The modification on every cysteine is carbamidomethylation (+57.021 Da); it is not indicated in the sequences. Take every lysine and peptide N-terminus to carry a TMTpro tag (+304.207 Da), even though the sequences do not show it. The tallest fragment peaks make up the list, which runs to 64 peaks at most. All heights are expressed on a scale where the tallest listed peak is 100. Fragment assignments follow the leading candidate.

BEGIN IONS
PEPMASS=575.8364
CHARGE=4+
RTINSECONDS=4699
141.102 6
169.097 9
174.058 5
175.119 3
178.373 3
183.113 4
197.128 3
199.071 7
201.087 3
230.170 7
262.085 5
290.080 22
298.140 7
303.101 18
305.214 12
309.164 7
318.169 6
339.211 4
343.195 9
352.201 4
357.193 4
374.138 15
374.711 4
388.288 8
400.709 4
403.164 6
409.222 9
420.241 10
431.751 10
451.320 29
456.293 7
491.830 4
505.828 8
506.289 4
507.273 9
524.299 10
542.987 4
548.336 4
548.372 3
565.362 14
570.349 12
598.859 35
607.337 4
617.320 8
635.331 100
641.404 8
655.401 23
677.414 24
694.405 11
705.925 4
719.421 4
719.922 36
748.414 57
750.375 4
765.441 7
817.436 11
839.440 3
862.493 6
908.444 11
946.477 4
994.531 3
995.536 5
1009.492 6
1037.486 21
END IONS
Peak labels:
451.32 → y(1)
565.36 → y(2)
694.41 → y(3)
765.44 → y(4)
862.49 → y(5)
431.75 → y(5)^2
456.29 → b(3)^2
505.83 → b(4)^2
570.35 → b(5)^2
598.86 → b(6)^2
655.40 → b(7)^2
719.92 → b(8)^2
548.34 → y(2)-NH3
748.41 → y(4)-NH3
374.71 → y(4)-NH3^2
298.14 → internal EPA
305.21 → intact tag
Proposed peptide: KSSVEGLEPAENK (high)
Bond coverage: 10 of 12 | Species: Mus musculus | Measured neutral mass: 2299.316 Da

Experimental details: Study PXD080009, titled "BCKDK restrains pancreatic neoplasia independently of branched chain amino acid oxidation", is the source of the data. The analysed material came from Mus musculus. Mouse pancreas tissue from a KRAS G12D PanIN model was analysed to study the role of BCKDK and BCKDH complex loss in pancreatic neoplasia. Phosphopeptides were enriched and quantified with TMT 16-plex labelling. Sample conditions: material: pancreas tissue; extract: phosphopeptide enrichment (Fe-NTA). The proteins underwent trypsin digestion. Instrument: Orbitrap Fusion Lumos (fragmentation by HCD).